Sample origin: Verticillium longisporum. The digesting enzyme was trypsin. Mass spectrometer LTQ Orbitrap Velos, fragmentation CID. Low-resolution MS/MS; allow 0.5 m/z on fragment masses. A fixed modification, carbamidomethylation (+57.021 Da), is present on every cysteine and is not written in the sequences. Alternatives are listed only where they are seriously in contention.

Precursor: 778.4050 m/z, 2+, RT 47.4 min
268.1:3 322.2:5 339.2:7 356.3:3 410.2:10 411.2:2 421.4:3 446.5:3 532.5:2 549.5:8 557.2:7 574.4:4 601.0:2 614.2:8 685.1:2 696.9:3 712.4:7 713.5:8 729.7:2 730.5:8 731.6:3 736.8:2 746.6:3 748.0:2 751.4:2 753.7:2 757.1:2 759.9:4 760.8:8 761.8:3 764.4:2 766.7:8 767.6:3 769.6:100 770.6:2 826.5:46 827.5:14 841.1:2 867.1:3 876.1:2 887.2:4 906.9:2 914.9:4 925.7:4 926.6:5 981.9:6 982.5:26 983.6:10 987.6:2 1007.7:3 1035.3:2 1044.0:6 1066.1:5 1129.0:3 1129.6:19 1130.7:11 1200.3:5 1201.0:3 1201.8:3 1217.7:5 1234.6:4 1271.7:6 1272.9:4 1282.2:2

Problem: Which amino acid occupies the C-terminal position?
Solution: Arginine, R.

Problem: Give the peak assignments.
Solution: y2 (322.2); y3 (421.4); y4 (549.5); y7 (826.5); y9 (982.5); y10 (1129.6); y11^2 (601.0); y12 (1271.7); b4 (356.3); b6 (574.4); b8 (730.5); b11 (1007.7); b13 (1234.6); y6-H2O (751.4); b3-NH3 (268.1); b4-NH3 (339.2); b5-NH3 (410.2); b8-NH3 (713.5); b13-NH3 (1217.7); prec-H2O^2 (769.6); b5-NH3 isotope (411.2); b8 isotope (731.6); y9 isotope (983.6); y10 isotope (1130.7); y12 isotope (1272.9)

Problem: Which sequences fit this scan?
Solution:
1) QGVAAFGVGGYQVFR (confidence 99%)

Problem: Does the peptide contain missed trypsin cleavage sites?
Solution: The peptide contains none.

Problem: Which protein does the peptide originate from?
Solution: Rhamnogalacturonase A/B/Epimerase-like pectate lyase domain-containing protein (BN1708_013050, A0A0G4LGW8), residues 56 to 70; it is shared, with other genes numbering 2.